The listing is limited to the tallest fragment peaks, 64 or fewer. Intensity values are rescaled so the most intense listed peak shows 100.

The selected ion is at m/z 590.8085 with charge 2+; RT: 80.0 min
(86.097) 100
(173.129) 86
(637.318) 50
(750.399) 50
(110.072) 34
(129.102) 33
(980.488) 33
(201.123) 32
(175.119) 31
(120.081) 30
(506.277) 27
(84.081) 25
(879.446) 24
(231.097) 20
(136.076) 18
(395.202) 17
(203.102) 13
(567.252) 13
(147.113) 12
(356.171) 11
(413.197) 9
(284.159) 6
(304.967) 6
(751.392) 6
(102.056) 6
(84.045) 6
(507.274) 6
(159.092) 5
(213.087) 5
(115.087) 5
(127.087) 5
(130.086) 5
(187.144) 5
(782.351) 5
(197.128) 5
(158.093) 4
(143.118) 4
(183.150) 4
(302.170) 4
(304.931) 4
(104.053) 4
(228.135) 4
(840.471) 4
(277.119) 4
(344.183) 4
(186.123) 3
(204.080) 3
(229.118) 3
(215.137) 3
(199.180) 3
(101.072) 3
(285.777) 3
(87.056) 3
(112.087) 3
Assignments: 84.045 = E-H2O immonium, 86.097 = L/I immonium, 102.056 = E immonium, 104.053 = M immonium, 112.087 = R-NH3 immonium, 158.093 = y1-NH3, 173.129 = a2, 175.119 = y1, 187.144 = int. LT-CO, 197.128 = int. LT-H2O, 201.123 = b2, 203.102 = int. TE-CO, 213.087 = int. TE-H2O, 215.137 = int. LT, 231.097 = int. TE, 284.159 = b3-H2O, 302.170 = b3, 344.183 = int. LTE, 413.197 = b4-H2O, 506.277 = y4, 637.318 = y5, 750.399 = y6, 879.446 = y7, 980.488 = y8
Top candidate: SLTEIMSMLR
Assignment confidence: confident, 99%
Chemical formula: C49H89N13O16S2; Monoisotopic mass: 1179.5992 Da; Intensity explained: 65%; Bonds covered: 6 of 9; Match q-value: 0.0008; Protein's organism: Dreissena polymorpha

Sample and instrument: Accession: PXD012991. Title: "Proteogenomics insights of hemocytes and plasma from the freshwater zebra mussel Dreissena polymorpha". Material from Dreissena polymorpha was analysed. The digesting enzyme was trypsin. The mass spectrometer was Q Exactive.